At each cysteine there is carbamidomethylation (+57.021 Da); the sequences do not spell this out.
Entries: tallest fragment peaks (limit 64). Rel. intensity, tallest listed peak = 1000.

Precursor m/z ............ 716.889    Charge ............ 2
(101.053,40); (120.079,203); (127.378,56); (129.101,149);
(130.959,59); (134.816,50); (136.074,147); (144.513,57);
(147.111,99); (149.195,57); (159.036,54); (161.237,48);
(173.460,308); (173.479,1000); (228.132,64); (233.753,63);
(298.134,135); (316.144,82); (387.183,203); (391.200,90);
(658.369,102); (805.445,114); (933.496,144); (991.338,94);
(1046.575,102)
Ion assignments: 147.111 y(1); 658.369 y(6); 805.445 y(7); 933.496 y(8); 1046.575 y(9); 316.144 b(3); 387.183 b(4); 129.101 y(1)-H2O; 298.134 b(3)-H2O; 120.079 imm(F)
Candidate: DSIAIQFPEITAK [almost certain, 99%]
Modified residues: none; Monoisotopic mass: 1431.7609 Da; Intensity explained: 38%; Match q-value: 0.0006; Precursor neutral mass: 1431.763 Da

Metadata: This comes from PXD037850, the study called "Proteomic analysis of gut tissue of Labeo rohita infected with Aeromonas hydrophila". In terms of species, the sample is from Labeo rohita. Sample conditions: material: intestine tissue; treatment: vehicle (PBS injection); time: 48 hours post infection. Digestion: trypsin. Spectra were acquired by HCD fragmentation; the instrument was Orbitrap Fusion.